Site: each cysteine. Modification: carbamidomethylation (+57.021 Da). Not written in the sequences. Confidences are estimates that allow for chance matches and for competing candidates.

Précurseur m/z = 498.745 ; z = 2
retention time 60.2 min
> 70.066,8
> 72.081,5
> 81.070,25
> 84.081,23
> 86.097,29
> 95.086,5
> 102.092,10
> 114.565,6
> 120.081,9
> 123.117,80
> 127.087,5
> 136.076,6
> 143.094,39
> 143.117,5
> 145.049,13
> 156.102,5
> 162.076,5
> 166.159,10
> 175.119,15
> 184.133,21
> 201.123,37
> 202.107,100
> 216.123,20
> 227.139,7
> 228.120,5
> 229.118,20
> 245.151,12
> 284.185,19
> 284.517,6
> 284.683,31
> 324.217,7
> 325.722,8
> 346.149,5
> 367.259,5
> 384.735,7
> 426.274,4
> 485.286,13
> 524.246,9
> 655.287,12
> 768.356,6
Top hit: DLLMAYDR
Reliability: confident, 98%
Modified residues: none
Molecular formula: C43H69N11O14S
Species: Ectocarpus siliculosus
Residues whose order the peaks leave open: D1-L2, A5-D7
Annotated peaks:
- imm(L/I), 86.10
- imm(Y), 136.08
- y1, 175.12
- a2, 201.12
- b2, 229.12
- y4, 524.25
- y5, 655.29

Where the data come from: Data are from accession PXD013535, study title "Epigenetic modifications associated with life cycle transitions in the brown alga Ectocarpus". Taxonomy: Ectocarpus siliculosus. Experimental condition: strain: Ec32; material: histones from isolated nuclei; extract: acid-extracted histones, SDS-PAGE gel band, protease digest. The enzyme used for digestion was trypsin. Acquired on Q Exactive HF-X with HCD.